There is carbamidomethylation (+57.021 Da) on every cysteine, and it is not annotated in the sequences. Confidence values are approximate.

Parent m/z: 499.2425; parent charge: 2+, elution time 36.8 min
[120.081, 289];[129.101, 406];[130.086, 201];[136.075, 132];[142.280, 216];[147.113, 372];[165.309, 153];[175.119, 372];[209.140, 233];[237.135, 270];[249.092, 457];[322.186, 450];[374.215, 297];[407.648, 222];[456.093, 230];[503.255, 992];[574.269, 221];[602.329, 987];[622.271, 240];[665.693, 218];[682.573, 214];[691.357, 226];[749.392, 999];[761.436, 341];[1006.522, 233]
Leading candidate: M[+15.9949]TFVEAQR (prob. 99%)
Chemical formula: C42H68N12O14S; Mass error: +0.6 ppm; Bond coverage: 5 of 7; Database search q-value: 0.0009; Order not shown by the fragments: M1-T2, A6-Q7
Explained peaks: y6 = 749.392; y4 = 503.255; y5 = 602.329; b2 = 249.092; y1 = 175.119; y3 = 374.215; Imm-F = 120.081

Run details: This sample is of Mus musculus origin. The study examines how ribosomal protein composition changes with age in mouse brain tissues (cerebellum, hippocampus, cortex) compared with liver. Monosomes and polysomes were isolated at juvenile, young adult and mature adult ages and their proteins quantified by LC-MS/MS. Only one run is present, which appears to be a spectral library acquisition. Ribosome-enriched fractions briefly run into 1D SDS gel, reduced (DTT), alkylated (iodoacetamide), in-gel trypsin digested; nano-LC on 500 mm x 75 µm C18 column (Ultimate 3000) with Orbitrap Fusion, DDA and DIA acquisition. Proteins were subjected to digestion with trypsin. For these measurements the instrument was Orbitrap Fusion.